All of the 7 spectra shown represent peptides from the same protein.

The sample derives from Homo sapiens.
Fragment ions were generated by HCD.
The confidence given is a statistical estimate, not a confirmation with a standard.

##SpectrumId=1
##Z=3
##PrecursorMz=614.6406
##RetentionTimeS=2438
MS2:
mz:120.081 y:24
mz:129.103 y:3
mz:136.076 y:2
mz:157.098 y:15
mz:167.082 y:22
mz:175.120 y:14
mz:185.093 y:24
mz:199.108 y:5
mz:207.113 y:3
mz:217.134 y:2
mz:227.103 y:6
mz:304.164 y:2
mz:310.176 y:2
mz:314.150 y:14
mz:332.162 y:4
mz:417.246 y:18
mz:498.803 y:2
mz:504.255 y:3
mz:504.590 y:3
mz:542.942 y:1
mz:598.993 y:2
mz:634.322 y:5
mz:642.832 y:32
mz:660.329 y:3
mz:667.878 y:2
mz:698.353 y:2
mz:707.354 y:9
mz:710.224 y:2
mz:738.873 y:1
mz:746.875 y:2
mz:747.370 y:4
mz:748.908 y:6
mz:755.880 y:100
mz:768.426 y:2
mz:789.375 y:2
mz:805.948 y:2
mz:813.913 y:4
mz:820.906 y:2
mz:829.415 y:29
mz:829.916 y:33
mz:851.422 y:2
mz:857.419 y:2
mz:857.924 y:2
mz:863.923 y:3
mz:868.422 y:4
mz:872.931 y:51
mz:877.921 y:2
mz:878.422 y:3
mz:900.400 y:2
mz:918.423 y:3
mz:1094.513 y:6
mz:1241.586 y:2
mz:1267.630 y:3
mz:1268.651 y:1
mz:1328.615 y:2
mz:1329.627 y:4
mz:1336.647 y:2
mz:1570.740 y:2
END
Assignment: PSFPEPLREEQDLER
Confidence in the match: 99%
Fragment assignments: 120.081 = F immonium, 157.098 = a2, 167.082 = b2-H2O, 175.120 = y1, 185.093 = b2, 199.108 = internal PE-CO, 227.103 = internal PE, 304.164 = y2, 314.150 = b3-H2O, 332.162 = b3, 417.246 = y3, 504.255 = y12(3+), 504.590 = y12(3+) isotope, 634.322 = y10-NH3(2+), 642.832 = y10(2+), 660.329 = y5, 698.353 = y11-H2O(2+), 707.354 = y11(2+), 746.875 = y12-H2O(2+), 747.370 = y12-NH3(2+), 755.880 = y12(2+), 789.375 = y6, 820.906 = y13-NH3(2+), 829.415 = y13(2+), 829.916 = y13(2+) isotope, 863.923 = y14-H2O(2+), 872.931 = y14(2+), 900.400 = y7-H2O, 918.423 = y7, 1267.630 = y10-NH3

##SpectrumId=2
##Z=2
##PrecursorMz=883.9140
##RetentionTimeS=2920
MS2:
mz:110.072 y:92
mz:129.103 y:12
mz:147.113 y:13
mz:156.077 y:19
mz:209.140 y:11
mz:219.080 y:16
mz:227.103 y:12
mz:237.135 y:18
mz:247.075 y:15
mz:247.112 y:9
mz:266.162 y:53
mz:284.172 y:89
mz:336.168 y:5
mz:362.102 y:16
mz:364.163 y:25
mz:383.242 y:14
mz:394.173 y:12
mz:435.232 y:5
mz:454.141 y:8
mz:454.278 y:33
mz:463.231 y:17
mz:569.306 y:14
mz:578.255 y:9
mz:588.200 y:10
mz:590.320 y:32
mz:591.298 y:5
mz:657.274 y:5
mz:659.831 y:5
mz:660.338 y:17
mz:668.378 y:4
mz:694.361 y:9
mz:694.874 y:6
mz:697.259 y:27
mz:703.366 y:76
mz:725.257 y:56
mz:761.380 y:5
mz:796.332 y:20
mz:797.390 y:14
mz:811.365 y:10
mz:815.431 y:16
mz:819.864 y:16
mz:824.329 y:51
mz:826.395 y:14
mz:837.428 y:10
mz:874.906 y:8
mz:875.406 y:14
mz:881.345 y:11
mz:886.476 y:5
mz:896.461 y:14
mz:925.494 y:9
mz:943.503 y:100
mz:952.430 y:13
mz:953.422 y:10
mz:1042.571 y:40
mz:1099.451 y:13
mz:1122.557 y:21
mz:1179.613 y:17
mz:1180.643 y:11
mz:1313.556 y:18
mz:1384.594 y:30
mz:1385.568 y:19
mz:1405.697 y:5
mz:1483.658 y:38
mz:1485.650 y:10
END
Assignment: DMDPEHVGAFVDAVHK
Confidence in the match: 99%
Fragment assignments: 110.072 = H immonium, 129.103 = y1-H2O, 147.113 = y1, 209.140 = internal HV-CO, 219.080 = a2, 227.103 = internal PE, 237.135 = internal HV, 247.075 = b2, 266.162 = y2-H2O, 284.172 = y2, 362.102 = b3, 364.163 = internal PEH, 383.242 = y3, 435.232 = y8-NH3(2+), 454.278 = y4, 463.231 = internal PEHV, 569.306 = y5, 588.200 = b5, 590.320 = y11(2+), 657.274 = b12(2+), 668.378 = y6, 694.361 = y13-H2O(2+), 697.259 = a6, 703.366 = y13(2+), 725.257 = b6, 796.332 = a7, 815.431 = y7, 824.329 = b7, 826.395 = y15(2+), 874.906 = prec-H2O(2+), 875.406 = prec-NH3(2+), 881.345 = b8, 886.476 = y8, 925.494 = y9-H2O, 943.503 = y9, 1042.571 = y10, 1099.451 = b10, 1313.556 = b12, 1384.594 = b13, 1483.658 = b14

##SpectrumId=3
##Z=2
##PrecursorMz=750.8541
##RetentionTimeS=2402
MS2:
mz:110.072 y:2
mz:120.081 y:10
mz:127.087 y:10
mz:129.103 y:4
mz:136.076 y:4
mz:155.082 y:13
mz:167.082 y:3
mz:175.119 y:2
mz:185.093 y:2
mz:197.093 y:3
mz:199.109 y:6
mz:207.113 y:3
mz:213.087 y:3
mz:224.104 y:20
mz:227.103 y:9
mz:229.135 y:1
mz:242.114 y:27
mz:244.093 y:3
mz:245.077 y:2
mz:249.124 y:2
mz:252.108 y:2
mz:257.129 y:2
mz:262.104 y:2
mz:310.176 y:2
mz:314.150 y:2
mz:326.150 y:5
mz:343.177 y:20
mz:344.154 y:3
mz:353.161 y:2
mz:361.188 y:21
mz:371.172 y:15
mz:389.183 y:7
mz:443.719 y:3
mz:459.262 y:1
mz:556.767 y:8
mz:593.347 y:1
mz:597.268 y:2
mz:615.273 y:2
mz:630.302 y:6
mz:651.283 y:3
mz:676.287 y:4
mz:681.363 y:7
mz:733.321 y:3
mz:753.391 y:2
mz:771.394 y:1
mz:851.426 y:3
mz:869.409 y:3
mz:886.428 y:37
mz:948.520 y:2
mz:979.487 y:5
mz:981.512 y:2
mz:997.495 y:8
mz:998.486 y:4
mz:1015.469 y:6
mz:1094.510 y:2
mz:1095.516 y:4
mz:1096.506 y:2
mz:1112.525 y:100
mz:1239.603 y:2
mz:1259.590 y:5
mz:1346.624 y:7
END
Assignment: GPSFPEPLREEQD
Confidence in the match: 99%
Fragment assignments: 120.081 = F immonium, 127.087 = a2, 155.082 = b2, 167.082 = internal PS-H2O, 185.093 = internal PS, 199.109 = internal PE-CO, 224.104 = b3-H2O, 227.103 = internal PE, 242.114 = b3, 244.093 = y2-H2O, 245.077 = y2-NH3, 262.104 = y2, 361.188 = a4, 371.172 = b4-H2O, 389.183 = b4, 443.719 = y7(2+), 556.767 = y9(2+), 597.268 = b6-H2O, 615.273 = b6, 630.302 = y10(2+), 676.287 = y5, 753.391 = internal PLREEQ, 869.409 = y7-NH3, 886.428 = y7, 981.512 = b9, 1015.469 = y8, 1094.510 = y9-H2O, 1112.525 = y9, 1239.603 = b11, 1259.590 = y10, 1346.624 = y11

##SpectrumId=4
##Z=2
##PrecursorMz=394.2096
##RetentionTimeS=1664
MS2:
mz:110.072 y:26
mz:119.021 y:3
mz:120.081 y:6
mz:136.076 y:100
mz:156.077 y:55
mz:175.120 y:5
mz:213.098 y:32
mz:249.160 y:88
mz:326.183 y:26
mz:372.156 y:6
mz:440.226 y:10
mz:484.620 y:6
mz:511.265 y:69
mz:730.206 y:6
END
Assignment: YIANLGH
Confidence in the match: 99%
Fragment assignments: 110.072 = H immonium, 136.076 = Y immonium, 156.077 = y1, 213.098 = y2, 249.160 = a2, 326.183 = y3, 440.226 = y4, 511.265 = y5

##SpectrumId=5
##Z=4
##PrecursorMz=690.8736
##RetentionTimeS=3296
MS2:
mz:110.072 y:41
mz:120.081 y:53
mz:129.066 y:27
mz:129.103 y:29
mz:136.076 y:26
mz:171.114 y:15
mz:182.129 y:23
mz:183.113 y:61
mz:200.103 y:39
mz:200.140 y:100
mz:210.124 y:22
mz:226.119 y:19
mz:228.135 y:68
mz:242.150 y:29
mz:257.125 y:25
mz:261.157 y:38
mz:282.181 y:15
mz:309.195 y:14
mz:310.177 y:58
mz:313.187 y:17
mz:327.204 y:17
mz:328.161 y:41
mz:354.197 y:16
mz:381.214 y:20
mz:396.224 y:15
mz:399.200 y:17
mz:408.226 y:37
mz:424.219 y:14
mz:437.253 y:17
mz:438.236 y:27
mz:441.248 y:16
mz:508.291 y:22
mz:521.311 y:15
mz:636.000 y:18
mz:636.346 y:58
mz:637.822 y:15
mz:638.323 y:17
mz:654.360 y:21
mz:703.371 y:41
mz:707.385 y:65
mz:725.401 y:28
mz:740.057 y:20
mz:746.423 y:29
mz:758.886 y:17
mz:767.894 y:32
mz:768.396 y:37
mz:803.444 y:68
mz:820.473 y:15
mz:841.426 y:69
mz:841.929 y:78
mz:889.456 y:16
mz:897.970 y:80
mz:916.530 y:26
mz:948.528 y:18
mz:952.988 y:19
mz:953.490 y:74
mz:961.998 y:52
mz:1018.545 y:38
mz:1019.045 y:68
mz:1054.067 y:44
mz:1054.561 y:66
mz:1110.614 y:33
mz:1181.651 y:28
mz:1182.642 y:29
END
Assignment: QVVAGAQALQLFESHAGHLGPQLFNK
Confidence in the match: 99%
Fragment assignments: 110.072 = H immonium, 120.081 = F immonium, 129.066 = internal AG, 129.103 = y1-H2O, 171.114 = internal VA, 200.103 = internal AQ, 200.140 = a2, 210.124 = b2-H2O, 226.119 = internal PQ, 228.135 = b2, 242.150 = internal LQ, 257.125 = internal GAQ, 261.157 = y2, 309.195 = b3-H2O, 310.177 = b3-NH3, 313.187 = internal QAL, 327.204 = b3, 328.161 = internal AGAQ, 381.214 = b4-NH3, 396.224 = internal LGPQ, 408.226 = y3, 437.253 = b5-H2O, 438.236 = b5-NH3, 441.248 = internal QALQ, 508.291 = b6-H2O, 521.311 = y4, 636.346 = b7-H2O, 654.360 = b7, 703.371 = y13(2+), 707.385 = b8-H2O, 725.401 = b8, 746.423 = y6, 758.886 = y14-H2O(2+), 767.894 = y14(2+), 768.396 = y14(2+) isotope, 803.444 = y7, 820.473 = b9-H2O, 841.426 = y15(2+), 841.929 = y15(2+) isotope, 889.456 = y16-NH3(2+), 897.970 = y16(2+), 916.530 = y8, 948.528 = b10-H2O, 952.988 = y17-H2O(2+), 953.490 = y17-NH3(2+), 961.998 = y17(2+), 1018.545 = y18(2+), 1019.045 = y18(2+) isotope, 1054.067 = y19(2+), 1054.561 = y19(2+) isotope, 1110.614 = y10, 1181.651 = y11

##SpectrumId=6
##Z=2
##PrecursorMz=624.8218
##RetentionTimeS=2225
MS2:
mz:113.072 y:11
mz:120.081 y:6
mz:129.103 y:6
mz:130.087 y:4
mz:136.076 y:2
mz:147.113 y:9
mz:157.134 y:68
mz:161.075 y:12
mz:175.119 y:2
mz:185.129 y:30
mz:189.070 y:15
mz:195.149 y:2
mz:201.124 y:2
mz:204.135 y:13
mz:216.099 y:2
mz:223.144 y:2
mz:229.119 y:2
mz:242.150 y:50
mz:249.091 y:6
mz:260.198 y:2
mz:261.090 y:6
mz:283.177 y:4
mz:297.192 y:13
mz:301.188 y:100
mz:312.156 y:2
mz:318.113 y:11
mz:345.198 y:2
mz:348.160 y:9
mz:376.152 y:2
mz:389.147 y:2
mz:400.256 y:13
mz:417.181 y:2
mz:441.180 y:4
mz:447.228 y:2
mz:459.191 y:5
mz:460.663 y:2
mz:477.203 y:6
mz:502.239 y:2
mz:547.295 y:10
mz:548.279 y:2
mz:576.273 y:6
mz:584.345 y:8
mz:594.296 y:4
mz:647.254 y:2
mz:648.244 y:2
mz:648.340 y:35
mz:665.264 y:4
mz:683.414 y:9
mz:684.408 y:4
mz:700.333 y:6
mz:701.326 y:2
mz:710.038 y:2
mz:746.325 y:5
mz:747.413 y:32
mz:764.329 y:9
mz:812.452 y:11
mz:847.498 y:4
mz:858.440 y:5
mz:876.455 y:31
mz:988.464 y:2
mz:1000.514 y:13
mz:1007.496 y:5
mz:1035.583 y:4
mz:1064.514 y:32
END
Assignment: ALGMEVTM[Oxidation]VPGK
Confidence in the match: 99%
Fragment assignments: 129.103 = y1-H2O, 130.087 = y1-NH3, 147.113 = y1, 157.134 = a2, 161.075 = internal GM-CO, 185.129 = b2, 189.070 = internal GM, 201.124 = internal VT, 204.135 = y2, 229.119 = internal EV, 242.150 = b3, 249.091 = internal TM[Oxidation], 261.090 = internal ME, 283.177 = y3-H2O, 301.188 = y3, 318.113 = internal GME, 348.160 = internal VTM[Oxidation], 400.256 = y4, 417.181 = internal GMEV, 447.228 = internal VTM[Oxidation]V, 477.203 = internal EVTM[Oxidation], 502.239 = b5, 547.295 = y5, 584.345 = y6-CH4SO, 648.340 = y6, 683.414 = y7-CH4SO, 747.413 = y7, 812.452 = y8-CH4SO, 858.440 = y8-H2O, 876.455 = y8, 1000.514 = y10-CH4SO, 1007.496 = y9, 1064.514 = y10

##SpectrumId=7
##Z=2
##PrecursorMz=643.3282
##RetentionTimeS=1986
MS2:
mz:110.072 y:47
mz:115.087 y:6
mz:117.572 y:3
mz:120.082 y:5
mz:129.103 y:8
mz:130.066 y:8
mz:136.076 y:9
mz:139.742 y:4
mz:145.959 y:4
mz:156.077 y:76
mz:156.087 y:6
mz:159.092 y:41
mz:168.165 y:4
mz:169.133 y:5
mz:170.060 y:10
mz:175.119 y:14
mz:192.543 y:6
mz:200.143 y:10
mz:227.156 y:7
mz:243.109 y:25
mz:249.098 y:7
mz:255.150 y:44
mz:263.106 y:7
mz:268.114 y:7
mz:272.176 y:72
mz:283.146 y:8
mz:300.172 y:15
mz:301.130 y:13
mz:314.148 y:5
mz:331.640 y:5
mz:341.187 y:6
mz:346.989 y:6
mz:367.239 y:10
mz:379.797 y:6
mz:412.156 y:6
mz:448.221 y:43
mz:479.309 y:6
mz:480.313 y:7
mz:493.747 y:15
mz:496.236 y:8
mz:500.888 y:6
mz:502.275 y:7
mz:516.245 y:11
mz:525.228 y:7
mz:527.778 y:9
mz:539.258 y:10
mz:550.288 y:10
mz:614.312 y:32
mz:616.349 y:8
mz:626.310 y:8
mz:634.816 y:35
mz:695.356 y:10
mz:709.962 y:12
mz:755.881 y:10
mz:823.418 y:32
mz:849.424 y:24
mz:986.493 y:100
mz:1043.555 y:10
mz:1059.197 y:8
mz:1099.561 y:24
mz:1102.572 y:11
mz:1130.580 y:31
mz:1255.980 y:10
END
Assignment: WLYQRPQASH
Confidence in the match: 99%
Fragment assignments: 110.072 = H immonium, 136.076 = Y immonium, 156.077 = y1, 159.092 = W immonium, 243.109 = y2, 272.176 = a2, 300.172 = b2, 314.148 = y3, 493.747 = y8(2+), 539.258 = y5, 550.288 = y9(2+), 634.816 = prec-NH3(2+), 695.356 = y6, 823.418 = y7, 986.493 = y8, 1043.555 = b8, 1099.561 = y9, 1130.580 = b9

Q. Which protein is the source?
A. Uroporphyrinogen decarboxylase (UROD, P06132).

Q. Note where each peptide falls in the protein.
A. ALGMEVTMVPGK (93-104), GPSFPEPLREEQD (105-117), PSFPEPLREEQDLER (106-120), WLYQRPQASH (180-189), QVVAGAQALQLFESHAGHLGPQLFNK (206-231), YIANLGH (333-339), DMDPEHVGAFVDAVHK (344-359).

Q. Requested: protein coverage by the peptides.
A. The peptides cover 87 of the 367 residues, i.e. 24%.